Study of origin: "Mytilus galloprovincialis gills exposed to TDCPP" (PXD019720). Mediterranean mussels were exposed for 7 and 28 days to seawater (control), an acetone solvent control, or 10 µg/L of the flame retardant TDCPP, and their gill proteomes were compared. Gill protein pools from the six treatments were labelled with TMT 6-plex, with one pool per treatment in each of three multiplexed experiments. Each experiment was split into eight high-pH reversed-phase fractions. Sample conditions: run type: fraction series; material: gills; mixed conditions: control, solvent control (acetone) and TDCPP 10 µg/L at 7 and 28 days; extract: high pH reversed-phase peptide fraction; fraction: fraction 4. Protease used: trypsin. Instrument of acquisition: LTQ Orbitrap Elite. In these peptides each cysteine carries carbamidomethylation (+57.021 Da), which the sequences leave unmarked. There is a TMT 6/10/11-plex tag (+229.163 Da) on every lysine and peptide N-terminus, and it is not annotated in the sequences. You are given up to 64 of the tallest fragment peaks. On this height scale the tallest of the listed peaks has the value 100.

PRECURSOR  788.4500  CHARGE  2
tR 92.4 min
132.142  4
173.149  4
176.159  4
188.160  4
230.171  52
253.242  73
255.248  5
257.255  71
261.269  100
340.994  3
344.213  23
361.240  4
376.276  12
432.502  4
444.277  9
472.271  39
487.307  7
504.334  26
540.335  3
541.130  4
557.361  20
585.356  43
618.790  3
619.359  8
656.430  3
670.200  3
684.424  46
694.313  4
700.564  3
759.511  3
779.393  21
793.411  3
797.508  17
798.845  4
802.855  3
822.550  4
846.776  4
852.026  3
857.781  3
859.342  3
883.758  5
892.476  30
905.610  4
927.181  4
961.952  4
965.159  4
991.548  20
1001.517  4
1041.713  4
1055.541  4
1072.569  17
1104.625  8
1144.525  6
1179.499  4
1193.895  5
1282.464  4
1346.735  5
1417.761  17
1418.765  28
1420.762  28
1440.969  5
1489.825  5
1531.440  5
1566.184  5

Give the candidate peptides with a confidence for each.
1. NQIVICDQK: 99%

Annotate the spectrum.
intact tag = 230.171 | b1 = 344.213 | y1 = 376.276 | a2 = 444.277 | b2 = 472.271 | y2-NH3 = 487.307 | y2 = 504.334 | a3 = 557.361 | b3 = 585.356 | y3 = 619.359 | a4 = 656.430 | b4 = 684.424 | y4 = 779.393 | b5 = 797.508 | y5 = 892.476 | y6 = 991.548 | b7-NH3 = 1055.541 | b7 = 1072.569 | y7 = 1104.625